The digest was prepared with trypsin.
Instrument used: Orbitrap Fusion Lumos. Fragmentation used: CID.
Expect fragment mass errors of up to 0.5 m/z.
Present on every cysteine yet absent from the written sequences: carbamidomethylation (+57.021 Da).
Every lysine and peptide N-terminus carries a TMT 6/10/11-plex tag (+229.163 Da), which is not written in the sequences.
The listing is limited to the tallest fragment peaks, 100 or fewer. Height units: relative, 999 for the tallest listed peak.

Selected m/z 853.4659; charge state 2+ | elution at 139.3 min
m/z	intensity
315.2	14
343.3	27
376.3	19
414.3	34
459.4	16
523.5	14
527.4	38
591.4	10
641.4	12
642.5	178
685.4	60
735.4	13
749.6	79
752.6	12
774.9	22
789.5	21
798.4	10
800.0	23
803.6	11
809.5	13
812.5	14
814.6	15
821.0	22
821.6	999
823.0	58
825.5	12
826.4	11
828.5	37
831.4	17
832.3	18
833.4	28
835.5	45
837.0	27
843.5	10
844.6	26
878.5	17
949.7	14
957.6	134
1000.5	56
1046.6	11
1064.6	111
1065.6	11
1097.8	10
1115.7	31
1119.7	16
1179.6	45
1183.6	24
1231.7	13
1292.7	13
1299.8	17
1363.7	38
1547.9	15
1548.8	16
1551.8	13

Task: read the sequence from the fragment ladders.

The precursor is at m/z 853.4659, its charge is 2+, and its neutral mass is 1704.917 Da.

y ions, from the C-terminus, starting at water plus a proton (19.018):
y1 376.3: +357.3 = K(+229.16)
y 749.6: +373.3 = an unread stretch
y 1064.6: +315.0 = a gap, perhaps E + W
y 1179.6: +115.0 = D
y 1363.7: +184.1 = a gap, perhaps A + L/I, or P + S
From the last y ion up to MH+: 342.2 = L/I with the terminal +229.16

b ladder, read from the N-terminal end, beginning with a proton (1.007):
b1 343.3: +342.3 = L/I with the terminal +229.16
b2 414.3: +71.0 = A
b3 527.4: +113.1 = L/I
b4 642.5: +115.1 = D
b5 828.5: +186.0 = W
b6 957.6: +129.1 = E
b8 1183.6: +226.0 = a gap, perhaps E + P, or L/I + L/I
What is left from the last b ion to MH+ less water: 504.3 = a gap, perhaps F + K(+229.16), or K(+229.16) + M(+15.99)

Between the cleavages of b 1183.6 and y 376.3, by the precursor mass: 147.0 = possibly F, or M(+15.99)

Reading, N- to C-terminus: LALDWE[226.0 Da][147.0 Da]K (unresolved stretches are given as masses). L stands for leucine or isoleucine, which have the same mass.

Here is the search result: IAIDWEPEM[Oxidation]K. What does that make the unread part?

Gap 226.0 -> PE (226.095)
Gap 147.0 -> M[Oxidation] (147.035)
The whole peptide comes to 1704.916 Da, against 1704.917 measured.

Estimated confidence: 99%
Explained peaks:
343.3 b1
376.3 y1
414.3 b2
527.4 b3
642.5 b4
749.6 y4
828.5 b5
844.6 precursor-H2O++
957.6 b6
1064.6 y6
1065.6 y6 isotope
1179.6 y7
1183.6 b8
1363.7 y9